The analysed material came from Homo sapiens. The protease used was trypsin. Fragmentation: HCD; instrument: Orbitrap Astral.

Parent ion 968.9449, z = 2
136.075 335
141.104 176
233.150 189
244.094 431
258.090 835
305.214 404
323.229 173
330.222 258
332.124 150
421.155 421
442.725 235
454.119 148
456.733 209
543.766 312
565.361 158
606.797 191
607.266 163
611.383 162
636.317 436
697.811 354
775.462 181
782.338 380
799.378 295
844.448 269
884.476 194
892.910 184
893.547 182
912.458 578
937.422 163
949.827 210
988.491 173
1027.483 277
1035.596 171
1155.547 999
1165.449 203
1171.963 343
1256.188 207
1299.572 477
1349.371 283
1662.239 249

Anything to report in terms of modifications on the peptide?
Yes, it bears a TMTpro tag on the N-terminus and carbamidomethylation on C9.

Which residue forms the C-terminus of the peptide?
That is leucine or isoleucine (L/I).

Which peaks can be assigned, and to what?
233.150 y2, 782.338 y6, 636.317 b3, 799.378 b4, 912.458 b5, 1027.483 b6, 1155.547 b7, 421.155 internal-PC[Carbamidomethyl]Y, 136.075 immonium Y, 305.214 cleaved tag

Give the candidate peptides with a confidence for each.
1. [TMTpro]-TDDYLDQPC[Carbamidomethyl]YETI 99%

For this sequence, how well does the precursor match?
We calculate m/z 968.9439, so the error is +1.0 ppm.

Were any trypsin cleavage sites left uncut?
None present.